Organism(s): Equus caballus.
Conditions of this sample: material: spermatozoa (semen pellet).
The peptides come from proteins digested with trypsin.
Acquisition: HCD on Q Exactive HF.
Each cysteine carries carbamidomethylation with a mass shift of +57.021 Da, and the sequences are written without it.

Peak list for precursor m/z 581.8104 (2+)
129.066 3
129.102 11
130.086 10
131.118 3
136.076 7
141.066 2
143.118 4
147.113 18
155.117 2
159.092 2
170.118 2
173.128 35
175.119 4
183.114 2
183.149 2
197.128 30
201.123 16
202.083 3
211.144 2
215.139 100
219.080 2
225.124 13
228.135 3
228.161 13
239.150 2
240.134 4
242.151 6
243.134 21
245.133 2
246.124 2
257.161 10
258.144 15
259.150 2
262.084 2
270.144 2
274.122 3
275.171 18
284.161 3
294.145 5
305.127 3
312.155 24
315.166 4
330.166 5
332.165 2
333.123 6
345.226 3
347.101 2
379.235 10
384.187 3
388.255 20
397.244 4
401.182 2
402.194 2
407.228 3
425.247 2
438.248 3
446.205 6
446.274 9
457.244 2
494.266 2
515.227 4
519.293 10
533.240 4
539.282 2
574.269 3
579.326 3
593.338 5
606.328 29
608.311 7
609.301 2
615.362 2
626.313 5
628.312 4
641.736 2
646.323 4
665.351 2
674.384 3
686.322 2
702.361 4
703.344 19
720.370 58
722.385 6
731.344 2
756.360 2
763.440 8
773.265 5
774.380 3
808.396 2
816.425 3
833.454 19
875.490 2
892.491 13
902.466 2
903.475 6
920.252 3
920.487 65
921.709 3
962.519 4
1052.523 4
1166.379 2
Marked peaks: y1 = 147.113 | y2 = 275.171 | y3 = 388.255 | y4 = 519.293 | y5 = 606.328 | y6 = 720.370 | y7 = 833.454 | y8 = 920.487 | b2 = 243.134 | b3 = 330.166 | y1-18 = 129.102 | y1-17 = 130.086 | y2-18 = 257.161 | y2-17 = 258.144 | y6-18 = 702.361 | y6-17 = 703.344 | y7-17 = 816.425 | b2-18 = 225.124 | b3-18 = 312.155 | b5-18 = 539.282 | b6-18 = 626.313 | a2 = 215.139 | int LS-28 = 173.128 | int LS-18 = 183.114 | int LS = 201.123 | int NS = 202.083 | int SM = 219.080 | int LN = 228.135 | int LQ = 242.151 | int ML = 245.133 | int SLN = 315.166 | int SML = 332.165 | int NSM = 333.123 | int LNSM = 446.205
Candidate: ELSLNSMLQK
Chance of being right: 99%
Close rivals: nothing close
Formula: C49H87N13O17S | Error: -0.1 ppm | Matched intensity: 68% | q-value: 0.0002 | Source protein: Ribonuclease T2 (RNASET2, F6XNT7) | Measured neutral mass: 1161.606 Da